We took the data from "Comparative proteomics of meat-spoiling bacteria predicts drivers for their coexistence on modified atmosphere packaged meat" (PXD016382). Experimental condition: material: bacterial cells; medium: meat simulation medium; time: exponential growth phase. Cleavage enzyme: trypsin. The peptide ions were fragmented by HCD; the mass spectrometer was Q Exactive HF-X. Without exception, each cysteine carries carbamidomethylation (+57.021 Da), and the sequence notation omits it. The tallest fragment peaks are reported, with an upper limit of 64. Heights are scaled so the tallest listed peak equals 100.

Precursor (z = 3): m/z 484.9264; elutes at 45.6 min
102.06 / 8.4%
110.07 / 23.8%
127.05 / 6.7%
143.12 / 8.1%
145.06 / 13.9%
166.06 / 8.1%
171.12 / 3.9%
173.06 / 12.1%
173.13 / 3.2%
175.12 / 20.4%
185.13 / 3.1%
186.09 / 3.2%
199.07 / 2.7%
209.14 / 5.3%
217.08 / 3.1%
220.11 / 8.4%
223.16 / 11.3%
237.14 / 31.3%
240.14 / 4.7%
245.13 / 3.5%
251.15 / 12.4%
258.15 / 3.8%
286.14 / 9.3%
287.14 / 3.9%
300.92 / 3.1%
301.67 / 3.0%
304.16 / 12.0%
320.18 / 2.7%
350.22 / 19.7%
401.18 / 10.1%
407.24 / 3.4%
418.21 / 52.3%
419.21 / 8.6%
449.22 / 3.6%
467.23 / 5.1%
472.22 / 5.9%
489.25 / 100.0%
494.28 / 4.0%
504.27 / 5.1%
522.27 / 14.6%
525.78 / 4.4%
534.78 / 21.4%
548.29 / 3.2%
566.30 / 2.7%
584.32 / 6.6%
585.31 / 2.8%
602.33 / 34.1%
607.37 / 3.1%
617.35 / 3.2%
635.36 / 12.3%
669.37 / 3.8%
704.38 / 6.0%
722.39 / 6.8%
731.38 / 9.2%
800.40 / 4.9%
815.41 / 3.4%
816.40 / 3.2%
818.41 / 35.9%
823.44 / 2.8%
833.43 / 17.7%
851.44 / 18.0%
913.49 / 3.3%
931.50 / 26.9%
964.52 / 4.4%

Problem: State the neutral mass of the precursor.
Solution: 1451.757 Da, from (m/z − 1.00728) × 3.

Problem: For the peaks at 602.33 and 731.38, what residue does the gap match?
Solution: That is a gap of 129.05, so it matches glutamate (E) (residue mass 129.04).

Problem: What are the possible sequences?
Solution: DGLVHISELANER [almost certain]

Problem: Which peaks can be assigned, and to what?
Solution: 102.06 -> immonium E, 110.07 -> immonium H, 143.12 -> int. GL-CO, 145.06 -> a2, 171.12 -> int. GL, 173.06 -> b2, 175.12 -> y1, 185.13 -> int. LA, 186.09 -> int. AN, 199.07 -> int. SE-H2O, 209.14 -> int. VH-CO, 217.08 -> int. SE, 223.16 -> int. HI-CO, 237.14 -> int. VH, 245.13 -> y4²⁺, 251.15 -> int. HI, 286.14 -> b3, 287.14 -> y2-NH3, 301.67 -> y5²⁺, 304.16 -> y2, 350.22 -> int. LVH, 401.18 -> y3-NH3, 407.24 -> int. GLVH, 418.21 -> y3, 467.23 -> int. HISE, 472.22 -> y4-NH3, 489.25 -> y4, 494.28 -> a5, 504.27 -> b5-H2O, 522.27 -> b5, 525.78 -> y9-H2O²⁺, 534.78 -> y9²⁺, 566.30 -> b11-H2O²⁺, 584.32 -> y10²⁺, 585.31 -> y5-NH3, 602.33 -> y5, 607.37 -> a6, 617.35 -> b6-H2O, 635.36 -> b6, 669.37 -> y12²⁺, 704.38 -> b7-H2O, 722.39 -> b7, 731.38 -> y6, 800.40 -> y7-H2O, 818.41 -> y7, 823.44 -> a8, 833.43 -> b8-H2O, 851.44 -> b8, 913.49 -> y8-H2O, 931.50 -> y8, 964.52 -> b9

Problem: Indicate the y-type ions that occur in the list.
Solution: y1, y2, y3, y4, y5, y6, y7, y8, y9, y10 and y12.

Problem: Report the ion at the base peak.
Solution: The signal at m/z 489.25 corresponds to y4, namely the last 4 residues (ANER), charge 1+.